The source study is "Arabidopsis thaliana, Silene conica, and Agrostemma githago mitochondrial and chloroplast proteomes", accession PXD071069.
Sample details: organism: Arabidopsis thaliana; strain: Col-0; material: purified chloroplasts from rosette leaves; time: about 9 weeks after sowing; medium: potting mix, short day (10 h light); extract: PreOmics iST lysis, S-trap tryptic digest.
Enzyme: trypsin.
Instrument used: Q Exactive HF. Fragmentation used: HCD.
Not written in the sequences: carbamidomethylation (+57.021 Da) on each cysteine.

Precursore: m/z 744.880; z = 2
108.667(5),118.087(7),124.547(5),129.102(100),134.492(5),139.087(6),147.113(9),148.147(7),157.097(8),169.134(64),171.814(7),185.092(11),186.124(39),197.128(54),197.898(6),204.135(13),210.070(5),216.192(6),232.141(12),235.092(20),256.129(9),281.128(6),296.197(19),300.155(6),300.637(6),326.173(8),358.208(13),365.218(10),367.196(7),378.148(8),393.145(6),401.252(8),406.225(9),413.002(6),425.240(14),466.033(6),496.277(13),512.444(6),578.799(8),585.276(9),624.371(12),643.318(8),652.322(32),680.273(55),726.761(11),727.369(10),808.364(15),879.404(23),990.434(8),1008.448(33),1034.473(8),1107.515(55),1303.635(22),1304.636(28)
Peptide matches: {"GKPVVEAKPSSSSSE": "99%"}
Modifications: none
Chemical formula: C62H105N17O25
Matched intensity: 46%
Bonds covered: 7 of 14
Neutral mass: 1487.745 Da
Explained peaks: [(186.124, "b2"), (235.092, "y2"), (296.197, "PVV internal"), (300.155, "VEA internal"), (365.218, "b4-NH3"), (425.240, "PVVE internal"), (496.277, "PVVEA internal"), (624.371, "PVVEAK internal"), (643.318, "y13-H2O 2+"), (652.322, "y13 2+"), (680.273, "y7"), (808.364, "y8"), (879.404, "y9"), (990.434, "y10-H2O"), (1008.448, "y10"), (1107.515, "y11"), (1303.635, "y13"), (1304.636, "y13 isotope")]